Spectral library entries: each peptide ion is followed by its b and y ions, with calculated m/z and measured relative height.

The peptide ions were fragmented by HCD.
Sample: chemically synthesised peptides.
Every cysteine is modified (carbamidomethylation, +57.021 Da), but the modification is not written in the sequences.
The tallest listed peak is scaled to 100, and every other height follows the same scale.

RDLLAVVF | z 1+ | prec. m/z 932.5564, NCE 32
166.086 18 y1
272.135 85 b2
385.219 17 b3
498.303 36 b4
569.341 51 b5
668.409 65 b6
767.477 100 b7

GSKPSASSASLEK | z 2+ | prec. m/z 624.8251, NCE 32
145.061 1 b2
147.113 4 y1
273.156 4 b3
276.155 4 y2
370.208 1 b4
389.239 1 y3
457.241 1 b5
476.271 4 y4
488.751 12 y10^2
528.278 1 b6
547.309 2 y5
552.798 13 y11^2
596.314 1 y12^2
615.310 1 b7
634.341 3 y6
702.342 1 b8
721.373 6 y7
773.379 1 b9
792.410 5 y8
860.411 1 b10
879.442 11 y9
973.495 2 b11
976.495 100 y10
1102.537 2 b12
1104.589 1 y11

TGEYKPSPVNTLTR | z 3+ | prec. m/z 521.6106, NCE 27
159.076 33 b2
175.119 3 y1
195.129 1 y3^2
245.653 3 y4^2
276.167 10 y2
288.119 18 b3
302.674 3 y5^2
338.669 1 b6^2
382.185 3 b7^2
389.251 18 y3
400.735 17 y7^2
430.711 45 b8^2
444.251 1 y8^2
451.182 6 b4
480.245 7 b9^2
490.298 30 y4
492.777 8 y9^2
537.267 4 b10^2
556.825 13 y10^2
579.277 5 b5
587.791 3 b11^2
604.341 100 y5
638.356 18 y11^2
676.330 2 b6
702.878 21 y12^2
731.388 37 y13^2
763.362 22 b7
800.462 6 y7
860.415 1 b8
887.495 1 y8
959.483 8 b9
984.547 23 y9
1073.526 1 b10
1112.642 1 y10
1174.574 1 b11

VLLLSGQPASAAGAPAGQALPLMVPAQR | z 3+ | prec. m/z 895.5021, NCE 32
175.119 9 y1
213.160 8 b2
326.244 10 b3
439.328 4 b4
456.260 8 y8^2
471.267 28 y4
512.802 2 y9^2
570.336 8 y5
701.376 11 y6
711.440 9 b7
724.906 7 y14^2
814.460 5 y7
911.513 100 y8
1024.597 12 y9
1037.599 3 b11
1095.634 7 y10
1108.636 3 b12
1165.658 3 b13
1223.693 3 y11
1236.673 9 y26^2
1236.695 9 b14
1280.714 4 y12
1448.804 7 y14

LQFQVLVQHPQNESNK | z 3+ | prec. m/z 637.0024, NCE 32
147.113 19 y1
242.150 100 b2
261.156 11 y2
348.188 11 y3
389.218 9 b3
477.225 9 y8^2
477.230 9 y4
517.277 4 b4
590.789 23 y10^2
591.273 19 y5
616.345 4 b5
647.331 56 y11^2
696.865 49 y12^2
719.332 7 y6
760.894 20 y13^2
816.385 77 y7
834.429 78 y14^2
953.444 27 y8
1081.502 16 y9
1180.571 21 y10
1293.655 17 y11
1392.723 8 y12

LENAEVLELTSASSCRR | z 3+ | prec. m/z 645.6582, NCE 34
175.119 22 y1
243.134 31 b2
357.177 6 b3
428.214 3 b4
519.261 12 y9^2
583.783 16 y10^2
640.325 38 y11^2
689.859 40 y12^2
754.380 43 y13^2
789.899 37 y14^2
823.384 3 y7
846.920 100 y15^2
911.442 30 y16^2
924.432 3 y8
1166.558 2 y10

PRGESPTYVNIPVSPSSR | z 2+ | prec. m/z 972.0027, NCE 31
175.119 45 y1
254.161 50 b2
440.225 49 b4
446.236 15 y4
527.257 11 b5
729.389 100 y7
842.473 14 y8
956.516 16 y9
987.489 16 b9
1101.532 16 b10
1214.616 62 b11
1416.748 35 y13
1503.780 30 y14
1689.844 33 y16